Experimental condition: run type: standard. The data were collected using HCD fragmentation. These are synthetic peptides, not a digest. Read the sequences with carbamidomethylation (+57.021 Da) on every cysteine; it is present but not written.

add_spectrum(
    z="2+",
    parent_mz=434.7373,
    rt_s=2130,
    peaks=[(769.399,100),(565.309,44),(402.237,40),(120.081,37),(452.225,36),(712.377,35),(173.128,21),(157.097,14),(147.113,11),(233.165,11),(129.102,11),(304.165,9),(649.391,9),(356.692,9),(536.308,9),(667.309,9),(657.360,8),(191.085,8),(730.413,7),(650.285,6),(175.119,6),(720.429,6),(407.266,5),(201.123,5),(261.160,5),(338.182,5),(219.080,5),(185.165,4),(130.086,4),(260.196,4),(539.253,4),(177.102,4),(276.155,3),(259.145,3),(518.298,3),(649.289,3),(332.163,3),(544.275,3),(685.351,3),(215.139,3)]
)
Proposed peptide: VGFLNYR
Posterior probability: 99%
Mods: none
Elemental formula: C41H61N11O10
Theoretical neutral mass: 867.4603 Da
Order not shown by the fragments: none
Fragment matches: 120.081 -> immonium F; 129.102 -> a2; 157.097 -> b2; 175.119 -> y1; 233.165 -> FL-CO internal; 261.160 -> FL internal; 304.165 -> b3; 338.182 -> y2; 356.692 -> y5(2+); 452.225 -> y3; 565.309 -> y4; 712.377 -> y5; 769.399 -> y6